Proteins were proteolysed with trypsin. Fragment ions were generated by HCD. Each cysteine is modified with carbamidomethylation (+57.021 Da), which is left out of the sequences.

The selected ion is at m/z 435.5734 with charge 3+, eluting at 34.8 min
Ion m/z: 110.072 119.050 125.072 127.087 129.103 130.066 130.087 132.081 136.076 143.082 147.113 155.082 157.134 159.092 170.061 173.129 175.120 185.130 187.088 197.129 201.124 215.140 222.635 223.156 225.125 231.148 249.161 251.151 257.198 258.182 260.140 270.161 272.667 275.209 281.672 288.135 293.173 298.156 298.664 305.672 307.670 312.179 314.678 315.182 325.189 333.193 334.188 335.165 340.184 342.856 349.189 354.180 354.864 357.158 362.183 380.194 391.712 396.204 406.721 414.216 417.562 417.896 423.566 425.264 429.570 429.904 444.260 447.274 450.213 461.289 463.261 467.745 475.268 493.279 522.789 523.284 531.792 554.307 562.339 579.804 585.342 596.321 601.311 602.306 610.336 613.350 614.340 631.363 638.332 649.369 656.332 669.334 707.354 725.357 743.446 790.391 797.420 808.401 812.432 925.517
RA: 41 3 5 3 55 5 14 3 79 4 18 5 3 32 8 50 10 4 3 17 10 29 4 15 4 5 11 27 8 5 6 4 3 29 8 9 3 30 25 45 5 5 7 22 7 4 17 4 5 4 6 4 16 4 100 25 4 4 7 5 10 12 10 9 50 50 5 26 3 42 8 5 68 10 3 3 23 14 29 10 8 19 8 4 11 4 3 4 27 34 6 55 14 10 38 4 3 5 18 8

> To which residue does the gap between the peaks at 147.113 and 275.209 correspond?
The interval measures 128.096 and matches lysine (K), residue mass 128.095.

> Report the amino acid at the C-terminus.
Residue: lysine (K).

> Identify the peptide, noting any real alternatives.
ELHLYSTWKK
Match confidence: 0.99

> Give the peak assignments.
b3-H2O at 362.183, imm(Y) at 136.076, b4-H2O at 475.268, y1-H2O at 129.103, p-H2O^3 13C at 429.904, p-H2O^3 at 429.570, y3 at 461.289, imm(H) at 110.072, y5 at 649.369, imm(W) at 159.092, a2 at 215.140, y2 at 275.209, y4 at 562.339, b5-H2O at 638.332, int. LH at 251.151, b3 at 380.194, y8^2 at 531.792, int. WK at 315.182, y1 at 147.113, y6 at 812.432, y8^3 at 354.864, int. LH-CO at 223.156, y1-NH3 at 130.087, b4 at 493.279, b9^2 at 579.804, int. TW at 288.135, y7 at 925.517, y2-H2O at 257.198, y7^2 at 463.261, y4^2 at 281.672, y5^2 at 325.189, y6^2 at 406.721, int. TW-CO at 260.140, y3^2 at 231.148, int. HLY at 414.216, y2-NH3 at 258.182, y3-NH3 at 444.260, y3-NH3^2 at 222.635, y5-H2O at 631.363, b2-H2O at 225.125, y8-H2O^2 at 522.789, y8-NH3^2 at 523.284, y4-H2O^2 at 272.667